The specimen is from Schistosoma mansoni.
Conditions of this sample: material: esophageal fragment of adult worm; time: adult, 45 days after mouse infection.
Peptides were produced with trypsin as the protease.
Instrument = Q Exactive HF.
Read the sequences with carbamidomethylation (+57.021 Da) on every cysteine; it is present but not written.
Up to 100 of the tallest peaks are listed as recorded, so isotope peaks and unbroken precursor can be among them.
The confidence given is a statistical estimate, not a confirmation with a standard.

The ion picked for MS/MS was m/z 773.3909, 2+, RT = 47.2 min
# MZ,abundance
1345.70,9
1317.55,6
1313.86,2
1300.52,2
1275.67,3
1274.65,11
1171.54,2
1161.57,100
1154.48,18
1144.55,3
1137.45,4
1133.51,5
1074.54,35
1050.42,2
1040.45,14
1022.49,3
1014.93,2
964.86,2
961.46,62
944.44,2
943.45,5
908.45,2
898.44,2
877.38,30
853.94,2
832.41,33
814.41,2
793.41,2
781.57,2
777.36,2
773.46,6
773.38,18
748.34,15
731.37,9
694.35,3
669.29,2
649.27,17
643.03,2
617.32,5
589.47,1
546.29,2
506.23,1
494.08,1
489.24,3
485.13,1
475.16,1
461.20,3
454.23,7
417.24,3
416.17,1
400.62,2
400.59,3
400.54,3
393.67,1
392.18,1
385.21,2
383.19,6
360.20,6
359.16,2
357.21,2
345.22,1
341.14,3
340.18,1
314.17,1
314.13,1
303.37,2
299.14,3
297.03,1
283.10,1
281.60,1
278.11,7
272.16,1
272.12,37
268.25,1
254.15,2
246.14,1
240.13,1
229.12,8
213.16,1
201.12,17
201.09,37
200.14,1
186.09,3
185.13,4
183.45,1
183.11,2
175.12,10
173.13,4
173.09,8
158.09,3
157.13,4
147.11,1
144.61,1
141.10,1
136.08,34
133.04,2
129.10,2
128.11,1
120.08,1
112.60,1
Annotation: 1161.57 (y10), 961.46 (y8), 272.12 (b3), 201.09 (b2), 1074.54 (y9), 832.41 (y7), 201.12 (internal LS), 1274.65 (y11), 175.12 (y1), 731.37 (y6), 1345.70 (y12), 173.09 (a2), 454.23 (b5-H2O), 943.45 (y8-H2O), 617.32 (y5), 185.13 (internal AL), 173.13 (internal LS-CO), 157.13 (internal AL-CO), 417.24 (y3), 186.09 (internal NA), 158.09 (y1-NH3), 1144.55 (y10-NH3), 944.44 (y8-NH3), 254.15 (internal ALS-H2O), 183.11 (internal LS-H2O), 357.21 (a4), 385.21 (b4), 814.41 (y7-H2O), 546.29 (y4), 272.16 (internal ALS), 314.17 (internal EAL), 416.17 (internal ETNA)
Sequence: AEALSIETNAELER
Estimated probability: 99%
Modifications: none
Elemental formula: C64H108N18O26
Calculated mass: 1544.7682 Da
Precursor mass error: -0.6 ppm
Explained intensity: 60%
Backbone bonds with an ion: 11 of 13
Probable co-eluting peptide: DLYNYEVCEGQR, charge 2, m/z 773.33; its peaks: 229.12 (b2), 360.20 (y3), 392.18 (b3), 489.24 (y4), 506.23 (b4), 649.27 (y5), 748.34 (y6), 877.38 (y7), 1040.45 (y8), 1154.48 (y9), 1317.55 (y10)